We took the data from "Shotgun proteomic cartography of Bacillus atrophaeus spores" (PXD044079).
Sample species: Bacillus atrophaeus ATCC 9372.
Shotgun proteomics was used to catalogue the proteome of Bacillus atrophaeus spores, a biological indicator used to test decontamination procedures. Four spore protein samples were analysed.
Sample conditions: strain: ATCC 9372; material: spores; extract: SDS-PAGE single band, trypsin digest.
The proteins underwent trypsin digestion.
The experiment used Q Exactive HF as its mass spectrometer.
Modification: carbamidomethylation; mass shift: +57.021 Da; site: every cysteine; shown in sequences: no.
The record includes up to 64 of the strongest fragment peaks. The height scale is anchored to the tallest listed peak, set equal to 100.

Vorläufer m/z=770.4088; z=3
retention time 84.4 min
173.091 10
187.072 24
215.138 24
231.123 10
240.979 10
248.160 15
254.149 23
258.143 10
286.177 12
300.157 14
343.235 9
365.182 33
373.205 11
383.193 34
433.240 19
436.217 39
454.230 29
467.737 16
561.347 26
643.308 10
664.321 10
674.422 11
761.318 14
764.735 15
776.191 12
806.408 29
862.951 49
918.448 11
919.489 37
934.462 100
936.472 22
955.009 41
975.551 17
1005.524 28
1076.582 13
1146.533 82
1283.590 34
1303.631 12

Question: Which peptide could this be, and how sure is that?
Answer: EGLTAIISIKHPDPQFEGQTK [high]

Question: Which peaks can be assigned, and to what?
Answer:
- y2, 248.160
- y4, 433.240
- y8, 934.462
- y8++, 467.737
- y10, 1146.533
- y11, 1283.590
- y14++, 806.408
- y15++, 862.951
- y16++, 919.489
- y17++, 955.009
- y18++, 1005.524
- b2, 187.072
- b3, 300.157
- b4-H2O, 383.193
- b5-H2O, 454.230
- parent-NH3+++, 764.735
- internal TA, 173.091
- internal LT, 215.138
- internal LTA, 286.177